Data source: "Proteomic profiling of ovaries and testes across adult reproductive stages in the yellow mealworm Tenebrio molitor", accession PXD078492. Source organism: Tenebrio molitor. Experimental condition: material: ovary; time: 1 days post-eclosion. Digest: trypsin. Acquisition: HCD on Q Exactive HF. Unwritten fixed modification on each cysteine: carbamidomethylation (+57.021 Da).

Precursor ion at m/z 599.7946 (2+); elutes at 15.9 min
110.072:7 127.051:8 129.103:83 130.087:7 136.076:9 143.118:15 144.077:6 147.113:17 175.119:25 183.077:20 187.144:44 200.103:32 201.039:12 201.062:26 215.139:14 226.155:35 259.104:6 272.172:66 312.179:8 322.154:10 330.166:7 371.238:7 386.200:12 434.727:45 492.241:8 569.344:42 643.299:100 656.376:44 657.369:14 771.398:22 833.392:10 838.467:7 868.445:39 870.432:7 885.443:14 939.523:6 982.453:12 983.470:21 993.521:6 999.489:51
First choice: AQNNDSPTVPR
Certainty: 0.99
Other contenders: -
Modified residues: none
Chemical formula: C48H79N17O19
Matched intensity: 38%
Backbone bonds with an ion: 8 of 10
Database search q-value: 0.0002
Fragment assignments: 175.119 y1 | 272.172 y2 | 371.238 y3 | 569.344 y5 | 656.376 y6 | 771.398 y7 | 386.200 y7 2+ | 885.443 y8 | 999.489 y9 | 200.103 b2 | 982.453 y9-NH3 | 183.077 b2-NH3
Probable co-eluting peptide: TIDPKPCNPR (2+), giving 215.139 b2 | 330.166 b3 | 643.299 y5 | 868.445 y7 | 983.470 y8